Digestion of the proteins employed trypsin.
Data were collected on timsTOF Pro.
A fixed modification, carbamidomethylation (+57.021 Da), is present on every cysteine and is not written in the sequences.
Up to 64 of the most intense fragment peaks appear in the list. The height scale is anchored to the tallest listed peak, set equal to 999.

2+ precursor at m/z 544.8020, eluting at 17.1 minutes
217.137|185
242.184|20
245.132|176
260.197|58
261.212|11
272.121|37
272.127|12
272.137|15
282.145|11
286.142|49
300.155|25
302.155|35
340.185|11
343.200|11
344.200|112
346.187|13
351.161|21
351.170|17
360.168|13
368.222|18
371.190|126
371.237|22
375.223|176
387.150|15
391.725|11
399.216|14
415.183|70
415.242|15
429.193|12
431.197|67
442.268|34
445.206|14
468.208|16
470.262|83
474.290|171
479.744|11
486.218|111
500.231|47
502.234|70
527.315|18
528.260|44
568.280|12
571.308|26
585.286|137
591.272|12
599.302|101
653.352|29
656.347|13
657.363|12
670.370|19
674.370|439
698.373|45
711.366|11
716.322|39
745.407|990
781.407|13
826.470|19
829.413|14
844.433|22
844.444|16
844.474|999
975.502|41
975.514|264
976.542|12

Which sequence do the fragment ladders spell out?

A precursor at m/z 544.8020 with charge 2+ means a neutral mass of 1087.589 Da.

y series read C-terminus first; origin at water plus a proton (19.018):
y2 260.197: +241.179 = a gap that may be K + L/I (this step gives no order)
y3 375.223: +115.026 = D
y4 474.290: +99.067 = V
y6 674.370: +200.080 = a gap that may be A + E (this step gives no order)
y7 745.407: +71.037 = A
y8 844.474: +99.067 = V
y9 975.514: +131.040 = M
From the final y ion to the full peptide (MH+): 113.08 = L/I

b fragments, read from the N-terminus, starting with one proton (1.007):
b2 245.132: +244.125 = a gap that may be F + P, or L/I + M (this step gives no order)
b3 344.200: +99.068 = V
b? 829.413: +485.213 = residues left unassigned
Delta (MH+ - H2O - last b): 241.17 = a gap that may be K + L/I (this step gives no order)

Putting the steps together: LMVA[200.080]VD[241.179]. This is not a full sequence. Any L could be I.

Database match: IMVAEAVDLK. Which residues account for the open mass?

200.080 = EA (calculated 200.080)
241.179 = LK (calculated 241.179)
Total: 1087.595 Da calculated, 1087.589 Da from the precursor.

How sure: firm, 99%
What each peak is: y8 = 844.474, y7 = 745.407, y6 = 674.370, y9 = 975.514, a2 = 217.137, b2 = 245.132, y3 = 375.223, y4 = 474.290, internal VAEA = 371.190, b3 = 344.200, internal EAVD = 415.183, internal MVAE = 431.197, y2 = 260.197, internal AVD = 286.142, internal MVA = 302.155, internal VAE = 300.155, y2-H2O = 242.184, y8-H2O = 826.470, y5-H2O = 527.315, b8 = 829.413, y9-NH3 2+ = 479.744, internal VAE-H2O = 282.145